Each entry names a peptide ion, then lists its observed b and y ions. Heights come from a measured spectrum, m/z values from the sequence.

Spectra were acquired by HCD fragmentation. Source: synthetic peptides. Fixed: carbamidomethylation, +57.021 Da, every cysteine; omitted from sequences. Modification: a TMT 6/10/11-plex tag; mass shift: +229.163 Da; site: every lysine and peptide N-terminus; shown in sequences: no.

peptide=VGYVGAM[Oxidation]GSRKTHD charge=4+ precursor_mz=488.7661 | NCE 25
386.260,11[b2] 392.871,2[y8+++] 416.550,7[y9+++] 435.557,31[y10+++] 468.580,11[y11+++] 515.286,18[y7++] 549.323,78[b3] 588.803,29[y8++]
607.006,2[b13+++] 624.322,18[y9++] 648.392,16[b4] 652.833,100[y10++] 702.367,2[y11++] 705.413,16[b5] 776.450,4[b6]

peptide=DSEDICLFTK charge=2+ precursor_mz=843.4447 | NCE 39
345.197,58[b1] 376.276,58[y1] 432.229,10[b2] 477.323,31[y2] 561.272,15[b3] 624.392,22[y3] 676.299,100[b4] 737.476,12[y4]
789.383,23[b5] 897.507,15[y5] 949.413,31[b6] 1010.591,9[y6] 1062.497,15[b7] 1125.618,4[y7] 1209.566,6[b8] 1341.692,6[y9]

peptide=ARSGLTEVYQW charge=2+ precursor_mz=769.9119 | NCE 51
205.097,55[y1] 301.207,100[b1] 357.727,20[b5++] 408.250,45[b6++] 457.308,60[b2] 472.772,55[b7++] 544.340,20[b3] 601.362,45[b4]
714.446,30[b5] 815.494,45[b6] 944.536,100[b7]

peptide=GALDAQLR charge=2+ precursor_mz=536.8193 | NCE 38
175.119,70[y1] 287.192,11[b1] 288.203,8[y2] 358.229,19[b2] 416.262,3[y3] 471.313,16[b3] 487.299,100[y4] 586.340,92[b4]
602.326,4[y5] 657.377,21[b5] 715.410,3[y6] 785.435,25[b6] 786.447,10[y7] 898.520,6[b7]

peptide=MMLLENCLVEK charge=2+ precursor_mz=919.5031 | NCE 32
361.211,72[b1] 376.276,93[y1] 492.251,86[b2] 505.318,76[y2] 604.387,39[y3] 605.335,100[b3] 717.471,25[y4] 718.419,72[b4]
739.401,2[y10++] 847.462,68[b5] 877.501,33[y5] 961.505,26[b6] 991.544,65[y6] 1120.587,61[y7] 1121.536,42[b7] 1233.671,61[y8]
1234.620,43[b8] 1333.688,35[b9] 1346.755,34[y9] 1462.731,30[b10] 1477.796,33[y10]

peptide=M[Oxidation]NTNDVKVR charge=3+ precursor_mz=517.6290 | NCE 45
175.119,100[y1] 274.187,12[y2] 316.226,4[y3++] 365.760,96[y4++] 377.206,6[b1] 423.274,6[y5++] 480.295,29[y6++] 491.249,3[b2]
530.819,6[y7++] 587.841,26[y8++] 592.296,1[b3] 639.350,1[b7++] 730.514,7[y4] 821.366,3[b5] 845.541,4[y5] 959.584,6[y6]
1060.631,6[y7]

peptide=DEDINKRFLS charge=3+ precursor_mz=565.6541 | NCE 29
219.134,1[y2] 345.197,7[b1] 440.284,3[y5++] 474.240,4[b2] 497.306,1[y6++] 553.848,100[y7++] 587.329,6[b6++] 589.267,53[b3]
611.361,6[y8++] 675.883,7[y9++] 702.351,1[b4]

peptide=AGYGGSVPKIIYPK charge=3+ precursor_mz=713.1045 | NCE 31
301.207,13[b1] 358.229,6[b2] 376.276,18[y1] 473.328,71[y2] 521.292,10[b3] 578.314,4[b4] 635.335,6[b5] 636.392,35[y3]
638.377,45[b9++] 658.939,100[y7++] 694.919,51[b10++] 708.473,5[y8++] 722.367,24[b6] 749.476,27[y4] 751.461,56[b11++] 780.500,5[y10++]
809.011,19[y11++] 821.435,43[b7] 832.992,61[b12++] 862.560,11[y5] 890.542,10[y12++] 919.053,23[y13++] 1316.871,9[y7] 1501.914,2[b11]
1664.978,3[b12]

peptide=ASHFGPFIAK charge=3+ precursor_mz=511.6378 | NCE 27
263.153,16[b3++] 301.207,1[b1] 336.687,13[b4++] 354.236,1[y4++] 365.198,49[b5++] 376.276,27[y1] 388.239,5[b2] 402.763,42[y5++]
413.724,10[b6++] 431.273,8[y6++] 447.313,100[y2] 487.258,60[b7++] 504.808,8[y7++] 525.298,51[b3] 543.800,30[b8++] 560.397,48[y3]
579.319,9[b9++] 672.367,16[b4] 707.465,13[y4] 729.388,22[b5] 804.518,10[y5] 861.540,10[y6]

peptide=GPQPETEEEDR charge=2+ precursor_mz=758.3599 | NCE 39
175.119,100[y1] 287.192,45[b1] 290.146,52[y2] 384.244,6[b2] 419.188,24[y3] 502.712,2[y8++] 512.303,90[b3] 548.231,24[y4]
677.274,4[y5] 738.398,30[b5] 778.321,24[y6] 839.446,10[b6] 907.364,3[y7] 968.489,17[b7] 1004.417,44[y8] 1097.531,15[b8]
1132.475,2[y9] 1226.574,10[b9] 1229.528,18[y10] 1341.601,21[b10]

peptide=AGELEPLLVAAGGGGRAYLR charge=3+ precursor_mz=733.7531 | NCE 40
175.119,28[y1] 288.203,2[y2] 301.207,8[b1] 358.229,4[b2] 451.266,2[y3] 453.749,1[y9++] 487.271,28[b3] 489.267,3[y10++]
522.303,6[y4] 524.786,5[y11++] 574.320,6[y12++] 600.355,24[b4] 630.862,5[y13++] 678.405,1[y5] 687.404,1[y14++] 729.398,100[b5]
735.931,24[y15++] 792.448,1[y7] 800.452,4[y16++] 826.451,8[b6] 839.478,2[b16++] 849.469,2[y8] 856.994,4[y17++] 906.490,7[y9]
921.515,3[y18++] 939.535,42[b7] 950.026,6[y19++] 956.528,5[b18++] 977.528,8[y10] 1013.070,6[b19++] 1048.565,14[y11] 1052.619,13[b8]
1147.633,8[y12] 1151.687,2[b9] 1222.724,1[b10] 1260.717,4[y13] 1470.854,5[y15]

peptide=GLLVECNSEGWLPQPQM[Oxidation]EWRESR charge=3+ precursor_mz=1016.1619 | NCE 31
175.119,3[y1] 262.151,5[y2] 287.192,1[b1] 367.191,3[y5++] 400.276,3[b2] 513.360,3[b3] 612.428,4[b4] 617.785,2[y9++]
730.341,3[y11++] 741.471,3[b5] 786.883,1[y12++] 908.433,5[y14++] 1015.544,100[b7] 1102.576,2[b8] 1153.507,4[y18++] 1218.029,1[y19++]
1231.619,5[b9] 1267.563,1[y20++] 1288.641,6[b10] 1474.720,2[b11] 1587.804,3[b12]

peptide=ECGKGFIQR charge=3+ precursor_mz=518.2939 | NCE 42
175.119,100[y1] 303.178,10[y2] 359.213,23[b1] 416.262,6[y3] 467.265,18[b4++] 489.308,3[y6++] 495.776,70[b5++] 517.819,9[y7++]
519.243,6[b2] 563.330,3[y4] 569.310,72[b6++] 576.265,4[b3] 597.834,21[y8++] 620.352,11[y5] 625.852,16[b7++] 689.881,19[b8++]